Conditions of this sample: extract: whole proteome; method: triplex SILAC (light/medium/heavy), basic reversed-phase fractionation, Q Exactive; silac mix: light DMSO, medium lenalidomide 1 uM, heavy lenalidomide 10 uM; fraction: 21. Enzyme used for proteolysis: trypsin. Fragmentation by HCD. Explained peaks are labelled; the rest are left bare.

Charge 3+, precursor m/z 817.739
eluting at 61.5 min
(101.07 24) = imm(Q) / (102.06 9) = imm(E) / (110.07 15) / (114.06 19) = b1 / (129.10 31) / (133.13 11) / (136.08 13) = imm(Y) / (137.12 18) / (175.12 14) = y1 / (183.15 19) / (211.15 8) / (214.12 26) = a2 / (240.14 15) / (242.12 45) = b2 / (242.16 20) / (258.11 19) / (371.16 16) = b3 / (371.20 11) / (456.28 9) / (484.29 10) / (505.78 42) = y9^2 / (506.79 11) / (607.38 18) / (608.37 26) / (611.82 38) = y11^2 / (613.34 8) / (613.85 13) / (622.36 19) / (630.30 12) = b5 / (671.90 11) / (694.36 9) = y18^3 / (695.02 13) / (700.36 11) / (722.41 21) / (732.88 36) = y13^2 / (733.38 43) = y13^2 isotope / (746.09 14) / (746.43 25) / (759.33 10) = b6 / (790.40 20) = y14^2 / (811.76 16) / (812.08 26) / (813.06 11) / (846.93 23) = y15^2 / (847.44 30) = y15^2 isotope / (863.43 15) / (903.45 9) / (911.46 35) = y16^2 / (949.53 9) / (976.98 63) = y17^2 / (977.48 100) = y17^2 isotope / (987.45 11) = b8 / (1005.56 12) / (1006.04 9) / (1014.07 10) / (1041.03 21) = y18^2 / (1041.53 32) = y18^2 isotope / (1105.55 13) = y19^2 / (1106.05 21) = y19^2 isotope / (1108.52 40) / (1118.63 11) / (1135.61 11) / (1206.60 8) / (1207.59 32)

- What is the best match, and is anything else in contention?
  #1 (ac)-AQEKMELDLEPDTSYGGTLRR 0.99